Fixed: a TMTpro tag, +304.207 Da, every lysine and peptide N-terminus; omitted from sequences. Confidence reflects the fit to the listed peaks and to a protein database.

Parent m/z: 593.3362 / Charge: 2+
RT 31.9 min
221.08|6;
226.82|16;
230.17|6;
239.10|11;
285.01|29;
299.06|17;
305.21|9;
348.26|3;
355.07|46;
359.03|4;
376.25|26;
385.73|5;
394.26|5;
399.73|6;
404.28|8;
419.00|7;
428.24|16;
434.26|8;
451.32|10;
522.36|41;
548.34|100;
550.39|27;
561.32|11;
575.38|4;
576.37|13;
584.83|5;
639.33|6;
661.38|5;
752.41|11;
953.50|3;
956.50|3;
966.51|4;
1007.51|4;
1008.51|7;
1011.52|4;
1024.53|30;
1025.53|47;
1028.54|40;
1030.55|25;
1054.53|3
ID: EIGGHGVGR (probable, 90%)
PTMs: only the fixed ones
Precursor error: -0.7 ppm
Matched intensity: 13%
Bond coverage: 5 of 8
Source protein: Methionine aminopeptidase (map, Q6MNC1)
Organism: Bdellovibrio bacteriovorus
Order not fixed by the main ion series: V7-R9
Matched peaks:
221.08|6 ?;
226.82|16 ?;
230.17|6 ?;
239.10|11 ?;
285.01|29 ?;
299.06|17 ?;
305.21|9 intact tag;
348.26|3 ?;
355.07|46 ?;
359.03|4 ?;
376.25|26 ?;
385.73|5 ?;
394.26|5 ?;
399.73|6 b5^2;
404.28|8 ?;
419.00|7 ?;
428.24|16 b6^2;
434.26|8 b1;
451.32|10 ?;
522.36|41 ?;
548.34|100 ?;
550.39|27 ?;
561.32|11 ?;
575.38|4 ?;
576.37|13 a3;
584.83|5 parent-NH3^2;
639.33|6 y7;
661.38|5 b4;
752.41|11 y8;
953.50|3 ?;
956.50|3 ?;
966.51|4 ?;
1007.51|4 ?;
1008.51|7 ?;
1011.52|4 ?;
1024.53|30 ?;
1025.53|47 ?;
1028.54|40 ?;
1030.55|25 ?;
1054.53|3 ?

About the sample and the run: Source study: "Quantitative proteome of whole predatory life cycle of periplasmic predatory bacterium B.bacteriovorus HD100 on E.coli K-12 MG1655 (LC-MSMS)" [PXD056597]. The sample originates from Bdellovibrio bacteriovorus HD100. Sample details: strain: HD100 and K-12 MG1655; material: cell pellet; genotype: wild type; medium: Ca/HEPES buffer. Digestion: trypsin. Spectrometer: Orbitrap Fusion Lumos.